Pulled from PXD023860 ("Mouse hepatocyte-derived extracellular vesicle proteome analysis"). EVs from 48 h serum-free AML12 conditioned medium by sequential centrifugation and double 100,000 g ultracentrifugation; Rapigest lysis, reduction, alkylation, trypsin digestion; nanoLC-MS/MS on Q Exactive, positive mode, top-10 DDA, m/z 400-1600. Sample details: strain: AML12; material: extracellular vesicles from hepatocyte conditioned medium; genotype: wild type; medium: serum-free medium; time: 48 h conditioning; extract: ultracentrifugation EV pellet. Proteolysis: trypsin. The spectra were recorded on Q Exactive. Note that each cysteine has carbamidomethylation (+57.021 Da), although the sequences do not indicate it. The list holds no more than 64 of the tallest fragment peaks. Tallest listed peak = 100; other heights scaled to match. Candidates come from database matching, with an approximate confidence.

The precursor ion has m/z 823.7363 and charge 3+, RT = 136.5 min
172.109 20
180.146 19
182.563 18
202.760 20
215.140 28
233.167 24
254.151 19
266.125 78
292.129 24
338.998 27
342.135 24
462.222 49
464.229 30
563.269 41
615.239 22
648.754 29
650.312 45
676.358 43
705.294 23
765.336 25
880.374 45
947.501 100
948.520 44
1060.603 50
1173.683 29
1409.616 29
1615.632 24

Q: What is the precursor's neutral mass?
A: From (m/z − 1.00728) × 3 we get 2468.187 Da.

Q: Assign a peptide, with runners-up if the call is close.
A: HQPTWDDCQQLLGTLLTGEEK
Reliability: 0.99
Runners-up: nothing close

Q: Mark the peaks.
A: 462.222 = y(4); 563.269 = y(5); 676.358 = y(6); 947.501 = y(9); 1060.603 = y(10); 1173.683 = y(11); 266.125 = b(2); 464.229 = b(4); 650.312 = b(5); 765.336 = b(6); 880.374 = b(7); 648.754 = b(10)++; 1409.616 = b(11); 705.294 = b(11)++; 215.140 = internal TL

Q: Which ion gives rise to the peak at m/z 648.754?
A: m/z 648.754, ion b(10)++, the first 10 residues (HQPTWDDCQQ), charge 2+.